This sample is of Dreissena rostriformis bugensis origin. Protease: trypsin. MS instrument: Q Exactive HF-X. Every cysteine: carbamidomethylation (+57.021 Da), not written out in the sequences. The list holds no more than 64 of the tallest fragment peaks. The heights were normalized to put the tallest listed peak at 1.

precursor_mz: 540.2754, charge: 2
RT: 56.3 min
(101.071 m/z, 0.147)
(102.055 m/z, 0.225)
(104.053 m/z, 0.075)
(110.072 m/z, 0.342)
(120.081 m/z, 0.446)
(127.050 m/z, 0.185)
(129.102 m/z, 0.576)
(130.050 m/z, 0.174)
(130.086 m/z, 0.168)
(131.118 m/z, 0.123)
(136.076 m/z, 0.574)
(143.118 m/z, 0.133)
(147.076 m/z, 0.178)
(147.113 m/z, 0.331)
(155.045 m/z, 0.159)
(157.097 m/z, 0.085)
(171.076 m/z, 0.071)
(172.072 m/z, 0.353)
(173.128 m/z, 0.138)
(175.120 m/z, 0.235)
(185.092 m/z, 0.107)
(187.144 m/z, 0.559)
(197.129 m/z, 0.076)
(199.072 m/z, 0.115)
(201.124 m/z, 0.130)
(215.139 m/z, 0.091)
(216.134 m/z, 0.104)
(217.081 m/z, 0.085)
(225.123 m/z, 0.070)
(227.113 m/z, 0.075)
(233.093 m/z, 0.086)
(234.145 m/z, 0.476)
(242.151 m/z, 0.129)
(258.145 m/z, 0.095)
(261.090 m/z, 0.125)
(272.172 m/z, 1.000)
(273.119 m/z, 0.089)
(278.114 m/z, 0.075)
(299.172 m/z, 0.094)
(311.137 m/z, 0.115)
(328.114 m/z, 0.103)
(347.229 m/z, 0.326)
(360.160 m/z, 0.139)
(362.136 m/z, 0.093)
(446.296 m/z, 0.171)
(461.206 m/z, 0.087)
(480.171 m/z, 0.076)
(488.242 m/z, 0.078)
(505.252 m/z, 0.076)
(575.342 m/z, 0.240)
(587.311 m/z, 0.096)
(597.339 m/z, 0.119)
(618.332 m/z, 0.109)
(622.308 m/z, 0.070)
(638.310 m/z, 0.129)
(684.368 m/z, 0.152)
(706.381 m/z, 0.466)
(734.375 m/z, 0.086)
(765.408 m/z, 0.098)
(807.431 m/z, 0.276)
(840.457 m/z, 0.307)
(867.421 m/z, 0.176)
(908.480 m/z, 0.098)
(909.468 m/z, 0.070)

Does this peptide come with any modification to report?
No, there is none to report.

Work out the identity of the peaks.
147.113 [y1], 234.145 [y2], 347.229 [y3], 446.296 [y4], 575.342 [y5], 706.381 [y6], 807.431 [y7], 908.480 [y8], 172.072 [b2], 273.119 [b3], 129.102 [y1-H2O], 130.086 [y1-NH3], 216.134 [y2-H2O], 155.045 [b2-NH3], 360.160 [MEV internal], 362.136 [TME internal], 461.206 [TMEV internal], 102.055 [Imm-E], 104.053 [Imm-M]

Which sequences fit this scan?
GNTTMEVLSK
Chance of being right: 99%

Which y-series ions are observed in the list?
y1, y2, y3, y4, y5, y6, y7 and y8.

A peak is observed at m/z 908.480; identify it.
It is y8 at m/z 908.480: the last 8 residues (TTMEVLSK), charge 1+.

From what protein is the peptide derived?
Uncharacterized protein (DPMN_062442, A0A9D4C8T1, Dreissena polymorpha), residues 251 to 260; it is shared, with other genes numbering 1.

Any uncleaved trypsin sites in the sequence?
No, none.